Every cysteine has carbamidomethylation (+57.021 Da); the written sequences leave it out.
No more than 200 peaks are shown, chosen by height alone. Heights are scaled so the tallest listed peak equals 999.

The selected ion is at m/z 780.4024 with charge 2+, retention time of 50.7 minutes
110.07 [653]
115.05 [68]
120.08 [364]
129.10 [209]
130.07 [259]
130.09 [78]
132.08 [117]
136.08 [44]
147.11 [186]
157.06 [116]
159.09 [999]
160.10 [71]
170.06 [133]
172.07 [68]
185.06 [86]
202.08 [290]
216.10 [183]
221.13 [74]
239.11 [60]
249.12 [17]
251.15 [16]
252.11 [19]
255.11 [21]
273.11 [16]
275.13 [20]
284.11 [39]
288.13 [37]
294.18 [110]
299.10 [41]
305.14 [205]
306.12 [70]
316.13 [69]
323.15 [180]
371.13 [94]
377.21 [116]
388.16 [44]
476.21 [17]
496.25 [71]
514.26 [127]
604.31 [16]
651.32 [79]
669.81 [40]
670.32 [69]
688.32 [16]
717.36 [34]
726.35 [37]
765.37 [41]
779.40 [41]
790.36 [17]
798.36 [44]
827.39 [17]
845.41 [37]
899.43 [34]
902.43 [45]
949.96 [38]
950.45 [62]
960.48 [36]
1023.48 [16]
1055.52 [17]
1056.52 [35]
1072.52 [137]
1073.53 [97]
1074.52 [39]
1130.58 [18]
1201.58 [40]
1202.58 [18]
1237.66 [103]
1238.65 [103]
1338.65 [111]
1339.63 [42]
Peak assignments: imm(H) at 110.07, imm(F) at 120.08, y1-H2O at 129.10, b3-H2O at 305.14, y1 at 147.11, b3 at 323.15, y2 at 294.18, y10 isotope at 1238.65, y10 at 1237.66, y1-NH3 at 130.09, b3-NH3 at 306.12, b7 at 798.36, imm(Y) at 136.08, int(PYSQLQ) at 717.36
Suggested sequence: ANHPYSQLQQVFK - 90%
Modified residues: none
Theoretical neutral mass: 1558.7892 Da
Explained intensity: 35%
Bond coverage: 4 of 12
Observed mass: 1558.790 Da
Residues the ladder does not order: A1-H3, P4-Q7, L8-V11

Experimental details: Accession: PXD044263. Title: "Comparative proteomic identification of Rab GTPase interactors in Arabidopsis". The sample was sourced from Arabidopsis thaliana. The sample: strain: Col-0; material: roots; treatment: naphthyl acetic acid; dose: 5 µM; time: 3 days after treatment (17 days growth); medium: 0.3x Murashige and Skoog, 1% sucrose, liquid; extract: anti-GFP co-immunoprecipitation of crosslinked microsomes. The proteins underwent trypsin digestion. The data come from Q Exactive.